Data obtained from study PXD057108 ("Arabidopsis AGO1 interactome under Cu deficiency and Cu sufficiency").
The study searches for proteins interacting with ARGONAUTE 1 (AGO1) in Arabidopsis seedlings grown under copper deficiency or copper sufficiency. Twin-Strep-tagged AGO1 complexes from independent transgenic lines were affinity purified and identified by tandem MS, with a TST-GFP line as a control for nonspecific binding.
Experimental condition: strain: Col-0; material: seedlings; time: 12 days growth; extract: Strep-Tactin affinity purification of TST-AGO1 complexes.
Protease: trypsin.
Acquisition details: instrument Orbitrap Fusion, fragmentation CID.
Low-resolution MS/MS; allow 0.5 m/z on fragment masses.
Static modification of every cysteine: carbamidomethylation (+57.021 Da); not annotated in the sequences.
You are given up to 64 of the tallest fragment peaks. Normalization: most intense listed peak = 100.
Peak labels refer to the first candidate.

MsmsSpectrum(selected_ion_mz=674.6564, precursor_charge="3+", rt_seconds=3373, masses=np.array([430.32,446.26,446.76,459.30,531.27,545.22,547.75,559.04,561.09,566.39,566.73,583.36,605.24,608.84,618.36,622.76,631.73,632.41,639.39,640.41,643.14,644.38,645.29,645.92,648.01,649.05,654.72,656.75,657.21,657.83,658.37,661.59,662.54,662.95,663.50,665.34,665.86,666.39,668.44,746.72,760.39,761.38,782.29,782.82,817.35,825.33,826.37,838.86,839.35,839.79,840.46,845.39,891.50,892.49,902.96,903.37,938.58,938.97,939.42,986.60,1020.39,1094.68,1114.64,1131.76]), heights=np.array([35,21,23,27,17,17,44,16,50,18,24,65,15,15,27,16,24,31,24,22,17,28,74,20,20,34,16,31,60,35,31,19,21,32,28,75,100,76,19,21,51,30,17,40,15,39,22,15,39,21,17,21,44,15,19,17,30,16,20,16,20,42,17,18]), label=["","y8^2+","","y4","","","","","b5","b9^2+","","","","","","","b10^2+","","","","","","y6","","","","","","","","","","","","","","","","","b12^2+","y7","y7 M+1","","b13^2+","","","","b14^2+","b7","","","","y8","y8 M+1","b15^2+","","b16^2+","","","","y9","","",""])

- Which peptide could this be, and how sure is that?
  KTAFIDYYEMDDALQAK
Est. probability: 0.99

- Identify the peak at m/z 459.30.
  Ion: y4. m/z: 459.30. Corresponds to the last 4 residues (LQAK), charge 1+.

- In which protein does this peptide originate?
  Flowering time control protein FPA (FPA, Q8LPQ9), residues 131 to 147 (not unique: other genes encoding it, 4).